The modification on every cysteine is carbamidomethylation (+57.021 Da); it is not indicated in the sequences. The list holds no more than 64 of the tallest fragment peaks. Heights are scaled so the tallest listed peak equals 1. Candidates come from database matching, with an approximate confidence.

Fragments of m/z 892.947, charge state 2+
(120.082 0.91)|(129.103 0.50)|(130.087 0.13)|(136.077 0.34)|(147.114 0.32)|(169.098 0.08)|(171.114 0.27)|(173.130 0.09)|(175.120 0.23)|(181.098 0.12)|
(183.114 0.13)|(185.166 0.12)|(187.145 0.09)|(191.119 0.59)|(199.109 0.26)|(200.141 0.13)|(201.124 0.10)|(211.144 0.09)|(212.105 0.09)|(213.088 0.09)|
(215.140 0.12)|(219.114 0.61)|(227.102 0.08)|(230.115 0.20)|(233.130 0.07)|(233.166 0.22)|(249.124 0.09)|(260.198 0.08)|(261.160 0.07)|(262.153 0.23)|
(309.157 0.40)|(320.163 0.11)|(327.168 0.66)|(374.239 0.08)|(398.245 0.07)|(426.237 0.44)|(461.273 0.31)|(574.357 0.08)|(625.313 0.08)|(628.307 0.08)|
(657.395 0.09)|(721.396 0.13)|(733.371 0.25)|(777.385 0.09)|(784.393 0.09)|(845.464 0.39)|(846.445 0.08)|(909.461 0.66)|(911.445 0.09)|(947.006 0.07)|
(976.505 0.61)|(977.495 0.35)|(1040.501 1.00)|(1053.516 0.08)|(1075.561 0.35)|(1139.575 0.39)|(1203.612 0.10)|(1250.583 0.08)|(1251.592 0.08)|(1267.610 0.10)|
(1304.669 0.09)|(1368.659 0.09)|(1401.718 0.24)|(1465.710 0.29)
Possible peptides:
1. AFTPTQVMGMM[+15.9949]LSNLK - near certain, 98%
Calculated monoisotopic mass: 1783.8671 Da | Intensity explained: 75% | Backbone bonds with an ion: 13 of 15 | Precursor neutral mass: 1783.879 Da | Stretches of unproven order: A1-F2, G9-M10
Fragment annotation: 1040.501 = y9; 120.082 = immonium F; 909.461 = y8; 327.168 = int PTQ; 976.505 = y9-CH4SO; 219.114 = b2; 191.119 = a2; 129.103 = y1-H2O; 426.237 = int PTQV; 309.157 = int PTQ-H2O; 845.464 = y8-CH4SO; 1139.575 = y10; 147.114 = y1; 461.273 = y4; 1465.710 = y13; 171.114 = int TP-CO; 199.109 = int TP; 733.371 = y13++; 230.115 = int TQ; 130.087 = y1-NH3; 721.396 = y6; 183.114 = int LS-H2O; 181.098 = int TP-H2O; 320.163 = b3; 201.124 = int LS; 1267.610 = y11; 173.130 = int LS-CO; 1304.669 = y12-CH4SO; 249.124 = int FT; 1368.659 = y12; 212.105 = int TQ-H2O; 657.395 = y6-CH4SO; 374.239 = y3; 260.198 = y2; 1251.592 = y11-NH3 13C; 625.313 = y11-H2O++; 628.307 = b6-H2O; 1250.583 = y11-NH3; 574.357 = y5

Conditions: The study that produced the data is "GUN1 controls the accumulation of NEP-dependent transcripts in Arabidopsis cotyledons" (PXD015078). The sample analysed here came from Arabidopsis thaliana. Digestion was done with trypsin. MS/MS acquired on Q Exactive.